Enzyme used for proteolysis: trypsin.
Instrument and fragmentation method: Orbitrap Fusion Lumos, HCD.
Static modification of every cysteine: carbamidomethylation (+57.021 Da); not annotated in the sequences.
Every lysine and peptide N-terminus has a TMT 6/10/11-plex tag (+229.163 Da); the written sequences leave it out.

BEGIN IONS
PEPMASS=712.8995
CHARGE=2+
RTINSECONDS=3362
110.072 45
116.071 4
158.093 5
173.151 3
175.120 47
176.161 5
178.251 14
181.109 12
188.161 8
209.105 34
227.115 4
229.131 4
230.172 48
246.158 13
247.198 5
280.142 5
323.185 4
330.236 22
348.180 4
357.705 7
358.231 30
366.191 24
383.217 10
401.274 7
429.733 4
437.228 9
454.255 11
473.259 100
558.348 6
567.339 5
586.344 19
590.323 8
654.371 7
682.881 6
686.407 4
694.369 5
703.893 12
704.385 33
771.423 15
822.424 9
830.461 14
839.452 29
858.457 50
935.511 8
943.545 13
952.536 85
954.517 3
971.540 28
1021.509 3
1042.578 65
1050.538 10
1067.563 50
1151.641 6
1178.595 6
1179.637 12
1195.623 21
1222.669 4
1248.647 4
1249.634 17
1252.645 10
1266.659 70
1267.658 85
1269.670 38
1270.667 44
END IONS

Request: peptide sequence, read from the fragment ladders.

From precursor m/z 712.8995 and charge 2+, the neutral mass comes to 1423.784 Da.

Beginning at water plus a proton (19.018), read the y ions from the C-terminus:
y1 175.120: +156.102 = R
y2 246.158: +71.038 = A
y3 383.217: +137.059 = H
y4 454.255: +71.038 = A
y5 567.339: +113.084 = L/I
y6 654.371: +87.032 = S
y8 839.452: +185.081 = a gap that fits A + N, or G + Q (order open)
y9 952.536: +113.084 = L/I
y10 1067.563: +115.027 = D
Remaining mass between the last y ion and MH+: 357.23 = Q with the terminal +229.16

From a start of one proton (1.007), the b ions read from the N-terminal end:
b1 358.231: +357.224 = Q with the terminal +229.16
b2 473.259: +115.028 = D
b3 586.344: +113.085 = L/I
b5 771.423: +185.079 = a gap that fits A + N, or G + Q (order open)
b6 858.457: +87.034 = S
b7 971.540: +113.083 = L/I
b8 1042.578: +71.038 = A
b9 1179.637: +137.059 = H
Subtracting water and the last b ion from MH+: 227.14 = a gap that fits A + R, or L/I + N, or Q + V (order open)

The steps fix QDL<gap 185.079>SLAHAR, where a mass stands for residues that they leave open. L = Leu or Ile.

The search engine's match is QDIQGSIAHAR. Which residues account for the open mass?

185.079: QG, 185.080 by calculation
Peptide mass: 1423.773 Da (calculated).

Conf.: confident
Peak labels:
110.07 → imm. H
158.09 → y1-17
175.12 → y1
181.11 → int(AH-28)
209.11 → int(AH)
229.13 → y2-17
230.17 → tag ion
246.16 → y2
280.14 → int(AHA)
330.24 → a1
358.23 → b1
366.19 → y3-17
383.22 → y3
437.23 → y4-17
454.26 → y4
473.26 → b2
558.35 → a3
567.34 → y5
586.34 → b3
590.32 → b9^2
654.37 → y6
694.37 → y7-17
703.89 → prec-18^2
704.39 → prec-17^2
771.42 → b5
822.42 → y8-17
830.46 → a6
839.45 → y8
858.46 → b6
935.51 → y9-17
943.55 → a7
952.54 → y9
954.52 → b7-17
971.54 → b7
1042.58 → b8
1050.54 → y10-17
1067.56 → y10
1151.64 → a9
1179.64 → b9